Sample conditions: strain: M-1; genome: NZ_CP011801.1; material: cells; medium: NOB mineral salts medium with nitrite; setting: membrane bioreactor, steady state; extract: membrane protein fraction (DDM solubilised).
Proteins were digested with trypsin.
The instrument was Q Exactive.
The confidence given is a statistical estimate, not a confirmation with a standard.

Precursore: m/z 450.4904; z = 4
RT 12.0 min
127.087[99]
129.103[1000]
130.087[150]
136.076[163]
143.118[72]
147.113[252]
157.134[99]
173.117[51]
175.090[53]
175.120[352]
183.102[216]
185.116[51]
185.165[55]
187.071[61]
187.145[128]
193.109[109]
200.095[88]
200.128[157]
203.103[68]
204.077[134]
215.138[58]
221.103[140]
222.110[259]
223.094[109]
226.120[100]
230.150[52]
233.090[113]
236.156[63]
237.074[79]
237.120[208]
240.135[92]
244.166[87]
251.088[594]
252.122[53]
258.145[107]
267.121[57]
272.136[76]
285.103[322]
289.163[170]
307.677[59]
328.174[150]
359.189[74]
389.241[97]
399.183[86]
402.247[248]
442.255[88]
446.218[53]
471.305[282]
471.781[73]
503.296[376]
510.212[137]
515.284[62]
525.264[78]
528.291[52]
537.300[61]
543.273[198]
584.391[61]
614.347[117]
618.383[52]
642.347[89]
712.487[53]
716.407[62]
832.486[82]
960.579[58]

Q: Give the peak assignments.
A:
* 147.113 = y1 +K
* 389.241 = y3 +LE
* 173.117 = y4+++ +K
* 618.383 = y5 +T
* 832.486 = y7 +DV
* 960.579 = y8 +K
* 285.103 = b2 +HM[Oxidation]
* 510.212 = b4 +PQ
* 129.103 = y1-H2O
* 130.087 = y1-NH3
* 258.145 = y2-H2O
* 471.781 = y8-H2O++
* 221.103 = b2-CH4SO
* 446.218 = b4-CH4SO

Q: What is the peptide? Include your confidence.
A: HM[Oxidation]PQVTEKDVTKLEK
Estimated probability: 0.99